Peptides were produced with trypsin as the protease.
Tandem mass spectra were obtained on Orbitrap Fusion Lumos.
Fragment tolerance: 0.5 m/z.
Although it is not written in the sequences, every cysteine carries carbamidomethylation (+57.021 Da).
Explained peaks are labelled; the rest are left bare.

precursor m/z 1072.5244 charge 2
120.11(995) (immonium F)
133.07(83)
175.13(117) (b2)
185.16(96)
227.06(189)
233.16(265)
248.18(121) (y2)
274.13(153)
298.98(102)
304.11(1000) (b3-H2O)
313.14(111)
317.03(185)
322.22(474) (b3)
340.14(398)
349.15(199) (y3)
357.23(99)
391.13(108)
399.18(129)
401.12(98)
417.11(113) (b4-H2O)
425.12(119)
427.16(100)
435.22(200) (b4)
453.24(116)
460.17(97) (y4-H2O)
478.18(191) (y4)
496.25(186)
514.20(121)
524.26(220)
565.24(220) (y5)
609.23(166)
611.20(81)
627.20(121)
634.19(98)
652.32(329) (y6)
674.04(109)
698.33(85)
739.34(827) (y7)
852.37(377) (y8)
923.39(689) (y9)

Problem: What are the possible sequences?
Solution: {"SSFLCSSPELIALSSSETTK": "99%"}

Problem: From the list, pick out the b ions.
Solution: b2, b3 and b4.

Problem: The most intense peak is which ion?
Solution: Peak at m/z 304.11, assigned b3-H2O: the first 3 residues (SSF), charge 1+ after loss of water.

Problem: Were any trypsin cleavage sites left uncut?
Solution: Missed cleavages: none.